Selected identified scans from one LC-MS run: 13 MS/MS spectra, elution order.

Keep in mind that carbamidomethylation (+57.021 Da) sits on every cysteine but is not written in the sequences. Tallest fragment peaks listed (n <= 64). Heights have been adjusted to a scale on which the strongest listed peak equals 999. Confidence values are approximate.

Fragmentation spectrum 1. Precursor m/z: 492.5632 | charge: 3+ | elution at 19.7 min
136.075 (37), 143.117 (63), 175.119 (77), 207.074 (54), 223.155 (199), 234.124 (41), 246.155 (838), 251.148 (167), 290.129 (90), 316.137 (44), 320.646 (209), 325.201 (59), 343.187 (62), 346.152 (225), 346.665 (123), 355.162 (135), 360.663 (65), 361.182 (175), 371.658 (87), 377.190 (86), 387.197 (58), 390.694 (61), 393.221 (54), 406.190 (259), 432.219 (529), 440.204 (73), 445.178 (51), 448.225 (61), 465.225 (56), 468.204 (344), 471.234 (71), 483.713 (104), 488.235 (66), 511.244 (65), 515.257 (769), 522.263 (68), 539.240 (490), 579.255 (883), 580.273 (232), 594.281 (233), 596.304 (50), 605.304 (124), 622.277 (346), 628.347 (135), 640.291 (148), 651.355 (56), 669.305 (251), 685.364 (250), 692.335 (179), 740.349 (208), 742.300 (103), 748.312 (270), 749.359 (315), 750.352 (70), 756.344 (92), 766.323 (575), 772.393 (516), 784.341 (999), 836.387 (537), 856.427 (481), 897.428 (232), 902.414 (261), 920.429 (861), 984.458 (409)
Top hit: HIGCATSGLM[Oxidation]ADAR (prob. 99%)
Modifications: oxidation on M10
Interpreted peaks: {"y1": 175.12, "a2": 223.16, "y2": 246.16, "b2": 251.15, "y5²⁺": 290.13, "b6²⁺": 320.65, "b7-H2O²⁺": 355.16, "y3": 361.18, "y4": 432.22, "b9-H2O²⁺": 440.20, "b4": 468.20, "a5": 511.24, "y5-CH4SO": 515.26, "b5": 539.24, "y5": 579.26, "b6-H2O": 622.28, "b6": 640.29, "y7-CH4SO": 685.36, "y6": 692.34, "y7": 749.36, "a8": 756.34, "b8-H2O": 766.32, "y8-CH4SO": 772.39, "b8": 784.34, "y8": 836.39, "b9": 897.43, "y9-NH3": 920.43}

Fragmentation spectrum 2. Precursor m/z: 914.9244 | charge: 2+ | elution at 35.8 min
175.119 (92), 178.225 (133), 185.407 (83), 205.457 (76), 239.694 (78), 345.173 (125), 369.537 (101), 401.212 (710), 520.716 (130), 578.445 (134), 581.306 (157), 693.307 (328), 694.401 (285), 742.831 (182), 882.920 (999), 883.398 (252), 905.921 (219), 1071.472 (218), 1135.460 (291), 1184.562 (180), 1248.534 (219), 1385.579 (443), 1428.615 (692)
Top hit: STGVVHIDM[Oxidation]DELDPER (prob. 90%)
Modifications: oxidation on M9
Interpreted peaks: {"y1": 175.12, "b4": 345.17, "y3": 401.21, "b6": 581.31, "y11²⁺": 693.31, "b7": 694.40, "y12²⁺": 742.83, "precursor-CH4SO²⁺": 882.92, "precursor-H2O²⁺": 905.92, "b10": 1071.47, "y9": 1135.46, "y10": 1248.53, "y11": 1385.58, "b13": 1428.62}

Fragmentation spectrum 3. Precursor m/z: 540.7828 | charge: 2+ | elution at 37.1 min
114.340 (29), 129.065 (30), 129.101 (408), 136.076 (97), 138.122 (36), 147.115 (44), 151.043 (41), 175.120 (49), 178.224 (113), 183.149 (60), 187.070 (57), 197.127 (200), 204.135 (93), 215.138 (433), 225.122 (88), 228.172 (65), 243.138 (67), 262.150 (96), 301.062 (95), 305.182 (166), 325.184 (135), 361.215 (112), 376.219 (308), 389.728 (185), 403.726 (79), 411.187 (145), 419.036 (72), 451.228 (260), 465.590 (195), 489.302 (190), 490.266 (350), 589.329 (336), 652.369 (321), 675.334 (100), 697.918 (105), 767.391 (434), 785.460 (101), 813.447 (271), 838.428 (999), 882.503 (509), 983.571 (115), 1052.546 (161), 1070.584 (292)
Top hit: EIADYLATGK (prob. 99%)
Modifications: none
Interpreted peaks: {"y1-H2O": 129.10, "Imm-Y": 136.08, "y1": 147.12, "AD internal": 187.07, "y2": 204.14, "a2": 215.14, "b2-H2O": 225.12, "b2": 243.14, "y3": 305.18, "y4": 376.22, "b4-H2O": 411.19, "y5": 489.30, "y6": 652.37, "y7": 767.39, "y8": 838.43}

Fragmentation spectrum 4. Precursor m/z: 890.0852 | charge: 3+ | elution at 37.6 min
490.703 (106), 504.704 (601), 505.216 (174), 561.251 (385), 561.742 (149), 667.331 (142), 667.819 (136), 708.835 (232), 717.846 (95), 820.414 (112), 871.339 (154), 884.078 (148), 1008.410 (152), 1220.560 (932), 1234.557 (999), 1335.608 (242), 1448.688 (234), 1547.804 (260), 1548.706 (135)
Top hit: HEETSTADHIVLTPEQEEAEFQK (prob. 90%)
Modifications: none
Interpreted peaks: {"b9²⁺": 504.70, "b10²⁺": 561.25, "b12²⁺": 667.33, "b13-H2O²⁺": 708.84, "b13²⁺": 717.85, "b8": 871.34, "precursor-H2O³⁺": 884.08, "b9": 1008.41, "b11": 1220.56, "y10": 1234.56, "y11": 1335.61, "y12": 1448.69}

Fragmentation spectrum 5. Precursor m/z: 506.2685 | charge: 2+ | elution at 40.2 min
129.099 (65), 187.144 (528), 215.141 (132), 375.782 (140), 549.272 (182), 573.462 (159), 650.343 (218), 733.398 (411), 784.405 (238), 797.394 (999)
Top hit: TIFTLM[Oxidation]NR (prob. 90%)
Modifications: oxidation on M6
Interpreted peaks: {"a2": 187.14, "b2": 215.14, "y4": 549.27, "y6-CH4SO": 733.40, "y6": 797.39}

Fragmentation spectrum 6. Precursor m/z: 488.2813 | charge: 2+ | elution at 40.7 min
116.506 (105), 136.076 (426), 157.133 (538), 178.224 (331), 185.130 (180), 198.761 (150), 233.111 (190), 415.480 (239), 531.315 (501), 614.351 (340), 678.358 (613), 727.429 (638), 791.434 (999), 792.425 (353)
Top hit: ALLM[Oxidation]LEAAK (prob. 90%)
Modifications: oxidation on M4
Interpreted peaks: {"a2": 157.13, "b2": 185.13, "y5": 531.32, "y6-CH4SO": 614.35, "y6": 678.36, "y7": 791.43}

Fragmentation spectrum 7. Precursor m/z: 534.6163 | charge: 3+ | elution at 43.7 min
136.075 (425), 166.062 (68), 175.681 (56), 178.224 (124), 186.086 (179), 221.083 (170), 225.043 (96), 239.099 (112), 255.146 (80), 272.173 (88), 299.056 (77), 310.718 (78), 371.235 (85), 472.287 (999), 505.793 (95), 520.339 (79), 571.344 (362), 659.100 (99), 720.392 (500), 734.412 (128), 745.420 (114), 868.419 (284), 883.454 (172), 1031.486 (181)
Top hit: KFYVDTNYVTVPR (prob. 90%)
Modifications: none
Interpreted peaks: {"Imm-Y": 136.08, "y2-NH3": 255.15, "y2": 272.17, "y3": 371.24, "y4": 472.29, "y6": 734.41, "b7": 868.42, "b8": 1031.49}

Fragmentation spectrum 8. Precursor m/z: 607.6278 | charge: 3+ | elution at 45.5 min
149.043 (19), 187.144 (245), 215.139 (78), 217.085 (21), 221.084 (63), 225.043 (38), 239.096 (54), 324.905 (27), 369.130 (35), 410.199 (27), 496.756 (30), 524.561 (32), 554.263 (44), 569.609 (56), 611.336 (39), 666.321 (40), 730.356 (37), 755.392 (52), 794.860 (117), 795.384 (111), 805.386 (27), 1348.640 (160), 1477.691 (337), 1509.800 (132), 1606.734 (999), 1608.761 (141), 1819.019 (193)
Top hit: TLEEQIDSLREECAK (prob. 90%)
Modifications: only the fixed ones
Interpreted peaks: {"a2": 187.14, "b2": 215.14, "y9²⁺": 554.26, "y11-NH3²⁺": 666.32, "y13-H2O²⁺": 794.86, "y11": 1348.64, "y12": 1477.69, "y13": 1606.73}

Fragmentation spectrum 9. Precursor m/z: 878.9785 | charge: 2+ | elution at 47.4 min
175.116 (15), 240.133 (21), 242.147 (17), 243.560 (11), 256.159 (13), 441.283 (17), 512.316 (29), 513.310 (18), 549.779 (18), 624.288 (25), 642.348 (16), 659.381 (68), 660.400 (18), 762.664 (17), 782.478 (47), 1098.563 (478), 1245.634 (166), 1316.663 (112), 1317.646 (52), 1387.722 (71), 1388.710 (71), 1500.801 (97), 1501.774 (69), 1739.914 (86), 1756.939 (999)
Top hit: KQLAAFPNVFTHVER (prob. 90%)
Modifications: none
Interpreted peaks: {"y1": 175.12, "b2-NH3": 240.13, "QL internal": 242.15, "b4": 441.28, "b5": 512.32, "y9²⁺": 549.78, "b6-NH3": 642.35, "b6": 659.38, "y9": 1098.56, "y10": 1245.63, "y11": 1316.66, "y12": 1387.72, "y13": 1500.80, "precursor": 1756.94}

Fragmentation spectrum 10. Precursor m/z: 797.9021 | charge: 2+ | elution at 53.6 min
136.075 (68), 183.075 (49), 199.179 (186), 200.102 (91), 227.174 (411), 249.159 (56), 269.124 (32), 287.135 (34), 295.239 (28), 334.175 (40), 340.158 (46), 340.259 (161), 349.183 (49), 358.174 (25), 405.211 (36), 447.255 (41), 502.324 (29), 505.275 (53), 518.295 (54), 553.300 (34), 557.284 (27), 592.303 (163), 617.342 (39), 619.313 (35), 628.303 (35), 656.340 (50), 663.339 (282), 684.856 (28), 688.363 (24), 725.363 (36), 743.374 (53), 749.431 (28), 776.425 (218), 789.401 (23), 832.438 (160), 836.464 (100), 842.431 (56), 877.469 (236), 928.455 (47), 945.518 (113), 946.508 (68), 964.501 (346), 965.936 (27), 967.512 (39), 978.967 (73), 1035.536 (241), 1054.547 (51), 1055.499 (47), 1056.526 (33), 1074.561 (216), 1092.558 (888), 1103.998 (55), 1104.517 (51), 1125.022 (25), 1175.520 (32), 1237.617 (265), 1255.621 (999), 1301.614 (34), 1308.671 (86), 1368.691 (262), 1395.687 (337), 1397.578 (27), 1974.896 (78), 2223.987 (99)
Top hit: AQSAYELSQDLLEK (prob. 99%)
Modifications: none
Interpreted peaks: {"Imm-Y": 136.08, "b2-NH3": 183.08, "b2": 200.10, "b3-H2O": 269.12, "b3": 287.14, "b4-H2O": 340.16, "b4": 358.17, "y4": 502.32, "y5": 617.34, "y10²⁺": 619.31, "precursor-NH3²⁺": 789.40, "y7": 832.44, "y8": 945.52, "y9": 1074.56, "y10": 1237.62, "b12-H2O": 1301.61, "y11": 1308.67, "y12": 1395.69}

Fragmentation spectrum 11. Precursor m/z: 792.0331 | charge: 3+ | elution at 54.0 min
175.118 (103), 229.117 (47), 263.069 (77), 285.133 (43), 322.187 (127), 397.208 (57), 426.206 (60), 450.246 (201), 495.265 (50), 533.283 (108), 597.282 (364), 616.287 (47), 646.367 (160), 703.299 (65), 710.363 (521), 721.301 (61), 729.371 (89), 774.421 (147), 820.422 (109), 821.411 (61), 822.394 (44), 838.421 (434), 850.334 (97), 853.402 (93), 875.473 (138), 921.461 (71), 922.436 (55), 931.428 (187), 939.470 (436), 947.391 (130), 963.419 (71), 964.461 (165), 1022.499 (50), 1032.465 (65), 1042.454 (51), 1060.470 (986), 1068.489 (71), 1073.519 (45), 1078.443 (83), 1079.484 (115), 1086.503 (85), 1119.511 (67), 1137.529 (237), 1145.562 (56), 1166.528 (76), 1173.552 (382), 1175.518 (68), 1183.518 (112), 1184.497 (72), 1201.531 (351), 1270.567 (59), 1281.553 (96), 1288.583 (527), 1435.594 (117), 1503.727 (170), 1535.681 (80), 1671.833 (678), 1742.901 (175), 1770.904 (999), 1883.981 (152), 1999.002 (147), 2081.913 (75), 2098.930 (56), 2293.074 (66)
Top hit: IPHFAYSDEIDM[Oxidation]TQLM[Oxidation]QFR (prob. 99%)
Modifications: oxidation on M12 and oxidation on M16
Interpreted peaks: {"y1": 175.12, "ID internal": 229.12, "DM[Oxidation] internal": 263.07, "HF internal": 285.13, "y2": 322.19, "y3": 450.25, "b4": 495.27, "y4-CH4SO": 533.28, "y4": 597.28, "PHFAY internal": 616.29, "y5-CH4SO": 646.37, "y5": 710.36, "b6": 729.37, "y6-CH4SO": 774.42, "y6": 838.42, "y7-CH4SO": 875.47, "y7-H2O": 921.46, "y7-NH3": 922.44, "b8": 931.43, "y7": 939.47, "y8-CH4SO": 1022.50, "b9-H2O": 1042.45, "b9": 1060.47, "y8-H2O": 1068.49, "y8": 1086.50, "y9-CH4SO": 1137.53, "a10": 1145.56, "b10": 1173.55, "y9-H2O": 1183.52, "y9-NH3": 1184.50, "y9": 1201.53, "b11-H2O": 1270.57, "b11": 1288.58}

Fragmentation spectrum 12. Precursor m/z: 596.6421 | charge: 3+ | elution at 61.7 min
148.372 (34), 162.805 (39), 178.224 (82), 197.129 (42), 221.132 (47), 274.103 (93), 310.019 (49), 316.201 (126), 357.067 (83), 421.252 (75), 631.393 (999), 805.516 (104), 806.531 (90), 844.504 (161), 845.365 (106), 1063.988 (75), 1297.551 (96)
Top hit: TFYM[Oxidation]SAGAVNVPIVFR (prob. 90%)
Modifications: oxidation on M4
Interpreted peaks: {"VP internal": 197.13, "a2": 221.13, "y5²⁺": 316.20, "y3": 421.25, "y5": 631.39, "y7": 844.50, "b8": 845.37}

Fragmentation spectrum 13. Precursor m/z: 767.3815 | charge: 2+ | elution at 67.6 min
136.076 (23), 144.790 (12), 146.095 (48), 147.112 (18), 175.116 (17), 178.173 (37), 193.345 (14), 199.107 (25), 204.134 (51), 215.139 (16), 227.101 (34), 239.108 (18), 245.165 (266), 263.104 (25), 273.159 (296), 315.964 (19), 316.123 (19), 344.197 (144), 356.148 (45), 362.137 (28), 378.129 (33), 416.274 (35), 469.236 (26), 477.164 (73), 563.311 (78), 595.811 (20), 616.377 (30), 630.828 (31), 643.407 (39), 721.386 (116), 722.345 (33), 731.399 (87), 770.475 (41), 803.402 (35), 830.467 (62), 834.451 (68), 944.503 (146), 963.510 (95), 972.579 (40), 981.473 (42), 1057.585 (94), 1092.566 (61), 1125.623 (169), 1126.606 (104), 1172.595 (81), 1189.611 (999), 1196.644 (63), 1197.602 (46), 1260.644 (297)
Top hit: [Acetyl]-GDFDLNVDSLIQR (prob. 90%)
Modifications: acetylation on the N-terminus
Interpreted peaks: {"y1": 175.12, "b3": 362.14, "b4": 477.16, "y5": 616.38, "y6": 731.40, "y7": 830.47, "y8": 944.50, "y9": 1057.59, "y10": 1172.60}

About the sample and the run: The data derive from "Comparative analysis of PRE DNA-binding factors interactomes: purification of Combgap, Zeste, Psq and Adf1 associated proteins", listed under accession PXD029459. The sample analysed here came from Drosophila melanogaster. Affinity purification coupled to mass spectrometry was used to identify proteins associated with four Polycomb Response Element DNA-binding factors (Combgap, Psq, Zeste and Adf1) in Drosophila. Nuclear extracts from S2 cells were immunoprecipitated with polyclonal antibodies against each factor or with non-immune rabbit IgG as a control, each in triplicate. S2 nuclear extract immunoprecipitated with antibody-coupled protein A Sepharose, SDS elution, TCA precipitation, SDC reduction/alkylation, trypsin digestion, SDB-RPS StageTip cleanup; nanoLC C18 reverse phase, Orbitrap Fusion Lumos, DDA with HCD. The sample: strain: S2 cells; material: nuclear extract; extract: immunoprecipitation eluate. Digested with trypsin. The spectra were recorded on Orbitrap Fusion Lumos.